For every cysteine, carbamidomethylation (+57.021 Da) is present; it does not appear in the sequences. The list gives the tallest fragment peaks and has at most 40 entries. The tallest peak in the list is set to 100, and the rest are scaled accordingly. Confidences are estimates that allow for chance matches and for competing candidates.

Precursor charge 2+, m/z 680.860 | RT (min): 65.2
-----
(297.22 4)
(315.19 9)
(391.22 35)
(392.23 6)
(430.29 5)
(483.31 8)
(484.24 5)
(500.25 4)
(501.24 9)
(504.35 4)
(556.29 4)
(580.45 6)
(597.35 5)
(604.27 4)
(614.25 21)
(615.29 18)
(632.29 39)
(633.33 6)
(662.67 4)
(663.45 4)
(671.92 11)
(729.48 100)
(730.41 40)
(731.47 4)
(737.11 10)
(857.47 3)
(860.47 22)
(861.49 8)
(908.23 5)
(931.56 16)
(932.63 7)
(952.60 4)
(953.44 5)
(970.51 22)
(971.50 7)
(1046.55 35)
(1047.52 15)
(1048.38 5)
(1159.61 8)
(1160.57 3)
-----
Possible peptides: {"NSIDAMPQLPFK": "99%"}
Share of listed intensity explained: 87%
Cleavages seen: 7 of 11
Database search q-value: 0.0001
Peak identities: b(3)-H2O at 297.22 | b(3) at 315.19 | y(3) at 391.22 | y(3) 13C at 392.23 | b(4) at 430.29 | b(5)-H2O at 483.31 | b(5) at 501.24 | y(4) at 504.35 | y(10)(2+) at 580.45 | a(6) at 604.27 | b(6)-H2O at 614.25 | b(6) at 632.29 | b(6) 13C at 633.33 | p-H2O(2+) at 671.92 | y(6) at 729.48 | y(6) 13C at 730.41 | b(8) at 857.47 | y(7) at 860.47 | y(7) 13C at 861.49 | y(8) at 931.56 | y(8) 13C at 932.63 | b(9)-H2O at 952.60 | b(9)-NH3 at 953.44 | b(9) at 970.51 | b(9) 13C at 971.50 | y(9) at 1046.55 | y(9) 13C at 1047.52 | y(10) at 1159.61 | y(10) 13C at 1160.57

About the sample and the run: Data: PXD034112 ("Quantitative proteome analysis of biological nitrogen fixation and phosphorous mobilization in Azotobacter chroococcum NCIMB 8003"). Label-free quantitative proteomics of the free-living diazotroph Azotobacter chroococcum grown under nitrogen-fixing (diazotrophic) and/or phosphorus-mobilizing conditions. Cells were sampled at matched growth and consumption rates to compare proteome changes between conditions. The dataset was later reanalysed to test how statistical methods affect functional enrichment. Recorded for this sample: organism: Azotobacter chroococcum; strain: NCIMB 8003; material: cells. The digest was prepared with trypsin. Fragmentation was carried out by CID, with Orbitrap Fusion as the instrument. Fragment masses are of low resolution, good to about 0.5 m/z.